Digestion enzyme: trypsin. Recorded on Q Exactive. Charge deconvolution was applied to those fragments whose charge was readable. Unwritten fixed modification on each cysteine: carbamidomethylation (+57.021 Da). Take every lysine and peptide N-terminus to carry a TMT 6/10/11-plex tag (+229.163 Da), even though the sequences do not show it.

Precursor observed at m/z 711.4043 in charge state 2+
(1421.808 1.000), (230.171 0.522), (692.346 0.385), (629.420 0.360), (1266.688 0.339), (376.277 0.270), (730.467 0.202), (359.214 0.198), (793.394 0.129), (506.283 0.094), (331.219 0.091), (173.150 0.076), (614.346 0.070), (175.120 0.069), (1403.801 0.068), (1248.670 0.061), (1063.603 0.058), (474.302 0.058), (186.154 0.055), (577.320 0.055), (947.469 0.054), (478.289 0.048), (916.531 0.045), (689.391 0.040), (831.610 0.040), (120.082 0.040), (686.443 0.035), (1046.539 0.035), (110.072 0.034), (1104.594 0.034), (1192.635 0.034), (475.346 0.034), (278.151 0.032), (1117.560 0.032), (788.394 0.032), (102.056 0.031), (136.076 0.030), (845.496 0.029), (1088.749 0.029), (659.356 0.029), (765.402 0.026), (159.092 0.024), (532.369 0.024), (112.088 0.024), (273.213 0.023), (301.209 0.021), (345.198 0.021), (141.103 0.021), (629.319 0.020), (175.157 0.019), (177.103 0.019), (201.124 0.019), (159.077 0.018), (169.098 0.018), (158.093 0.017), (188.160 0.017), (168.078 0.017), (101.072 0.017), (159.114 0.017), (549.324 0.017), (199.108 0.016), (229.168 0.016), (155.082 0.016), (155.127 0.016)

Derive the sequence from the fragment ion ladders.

A precursor at m/z 711.4043 with charge 2+ means a neutral mass of 1420.794 Da.

y fragments, read from the C-terminus, starting with one water and one proton (19.018):
y1 376.277: +357.259 = K(+229.16)
y2 475.346: +99.069 = V
y3 532.369: +57.023 = G
y4 629.420: +97.051 = P
y5 730.467: +101.047 = T
y6 845.496: +115.029 = D
y7 916.531: +71.035 = A
y8 1063.603: +147.072 = F
From the last y ion up to MH+: 358.20 = E with the terminal +229.16

Here is the b series, read from the N-terminus and starting from a proton (1.007):
b1 359.214: +358.207 = E with the terminal +229.16
b2 506.283: +147.069 = F
b3 577.320: +71.037 = A
b4 692.346: +115.026 = D
b5 793.394: +101.048 = T
b7 947.469: +154.075 = a gap (could be G + P, in either order)
b8 1046.539: +99.070 = V
From the end of the b ladder to the whole peptide (MH+, less water): 357.25 = K(+229.16)

The matched peptide is EFADTPGVK, calculated mass 1420.797 Da.

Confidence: 0.99
Identified fragments: {"y1+": 376.277, "y2+": 475.346, "y3+": 532.369, "y4+": 629.420, "y5+": 730.467, "y6+": 845.496, "y7+": 916.531, "y8+": 1063.603, "b1+": 359.214, "b2+": 506.283, "b3+": 577.320, "b4+": 692.346, "b5+": 793.394, "b7+": 947.469, "b8+": 1046.539, "a1+": 331.219, "a2+": 478.289, "a3+": 549.324, "a5+": 765.402, "parent+": 1421.808, "internal PG": 155.082, "internal TP": 199.108, "immonium E": 102.056, "immonium F": 120.082, "cleaved tag": 230.171}